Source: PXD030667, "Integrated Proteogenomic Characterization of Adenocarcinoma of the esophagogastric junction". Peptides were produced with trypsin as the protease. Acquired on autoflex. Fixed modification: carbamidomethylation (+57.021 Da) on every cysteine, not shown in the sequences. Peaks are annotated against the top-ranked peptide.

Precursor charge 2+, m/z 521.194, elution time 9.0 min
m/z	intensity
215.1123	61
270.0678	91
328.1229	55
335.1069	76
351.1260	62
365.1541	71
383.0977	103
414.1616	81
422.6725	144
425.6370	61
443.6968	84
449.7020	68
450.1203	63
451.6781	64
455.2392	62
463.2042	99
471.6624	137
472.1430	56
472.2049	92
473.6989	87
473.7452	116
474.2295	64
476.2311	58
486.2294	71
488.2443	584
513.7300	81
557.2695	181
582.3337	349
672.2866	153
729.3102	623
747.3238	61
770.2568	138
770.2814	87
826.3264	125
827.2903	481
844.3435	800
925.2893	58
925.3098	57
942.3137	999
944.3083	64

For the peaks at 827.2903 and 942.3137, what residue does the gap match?
Difference 115.0234, in line with aspartate (D) (residue mass 115.0269).

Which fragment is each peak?
| m/z | ion |
|---|---|
| 942.3137 | y8 |
| 844.3435 | y8-H3PO4 |
| 729.3102 | y7-H3PO4 |
| 488.2443 | y4 |
| 827.2903 | y7 |
| 557.2695 | y5-H3PO4 |
| 672.2866 | y6-H3PO4 |
| 422.6725 | y8-H3PO4++ |
| 471.6624 | y8++ |
| 472.2049 | precursor-H3PO4++ |
| 925.2893 | y8-NH3 |
| 328.1229 | y5++ |

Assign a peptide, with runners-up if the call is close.
VDGDS[Phospho]PESR
Reliability: very strong

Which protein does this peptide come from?
Integrin beta-4 (ITGB4, P16144), residues 1692 to 1700.

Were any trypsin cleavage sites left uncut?
Zero.